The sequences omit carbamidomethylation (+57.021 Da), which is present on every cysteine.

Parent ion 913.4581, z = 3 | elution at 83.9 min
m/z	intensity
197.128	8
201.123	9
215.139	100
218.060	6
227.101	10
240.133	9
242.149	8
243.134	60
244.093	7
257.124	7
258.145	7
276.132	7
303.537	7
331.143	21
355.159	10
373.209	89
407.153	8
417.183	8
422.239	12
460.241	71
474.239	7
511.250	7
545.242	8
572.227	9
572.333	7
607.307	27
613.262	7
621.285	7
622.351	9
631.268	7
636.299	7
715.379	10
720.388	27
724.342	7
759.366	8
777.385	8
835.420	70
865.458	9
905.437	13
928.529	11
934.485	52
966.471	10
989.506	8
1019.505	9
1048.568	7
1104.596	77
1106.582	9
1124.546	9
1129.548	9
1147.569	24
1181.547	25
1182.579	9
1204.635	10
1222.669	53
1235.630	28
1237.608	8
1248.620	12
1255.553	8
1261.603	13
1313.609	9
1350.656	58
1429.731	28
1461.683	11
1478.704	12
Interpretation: IEDGFSLKEQLQDMGLVDLFSPEK [very strong, 99%]
Modifications: none; Theoretical neutral mass: 2737.3520 Da; Precursor error: +0.2 ppm; Species: Homo sapiens; Stretches of unproven order: I1-E2, D3-E9, G15-L16, P22-K24
Peak annotations:
197.128	8	unassigned
201.123	9	int. SL
215.139	100	a2
218.060	6	unassigned
227.101	10	int. PE
240.133	9	unassigned
242.149	8	int. QL
243.134	60	b2
244.093	7	int. QD
257.124	7	unassigned
258.145	7	y2-18
276.132	7	unassigned
303.537	7	unassigned
331.143	21	unassigned
355.159	10	unassigned
373.209	89	y3
407.153	8	unassigned
417.183	8	int. DMGL
422.239	12	unassigned
460.241	71	y4
474.239	7	unassigned
511.250	7	unassigned
545.242	8	unassigned
572.227	9	unassigned
572.333	7	unassigned
607.307	27	y5
613.262	7	unassigned
621.285	7	unassigned
622.351	9	unassigned
631.268	7	b6-18
636.299	7	unassigned
715.379	10	unassigned
720.388	27	y6
724.342	7	unassigned
759.366	8	unassigned
777.385	8	unassigned
835.420	70	y7
865.458	9	unassigned
905.437	13	unassigned
928.529	11	unassigned
934.485	52	y8
966.471	10	unassigned
989.506	8	unassigned
1019.505	9	b9
1048.568	7	unassigned
1104.596	77	y10
1106.582	9	unassigned
1124.546	9	unassigned
1129.548	9	b10-18
1147.569	24	b10
1181.547	25	unassigned
1182.579	9	y21-17(2+)
1204.635	10	unassigned
1222.669	53	unassigned
1235.630	28	y11
1237.608	8	unassigned
1248.620	12	y22(2+)
1255.553	8	unassigned
1261.603	13	unassigned
1313.609	9	unassigned
1350.656	58	y12
1429.731	28	unassigned
1461.683	11	y13-17
1478.704	12	y13

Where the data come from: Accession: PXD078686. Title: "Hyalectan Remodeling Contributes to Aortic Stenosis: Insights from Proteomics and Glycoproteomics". Taxonomy: Homo sapiens. Experimental condition: material: aortic valve leaflet; extract: 4 M guanidine hydrochloride extract (core matrisome), deglycosylated. The proteins underwent trypsin digestion. Tandem mass spectra were obtained on Q Exactive HF by means of HCD fragmentation.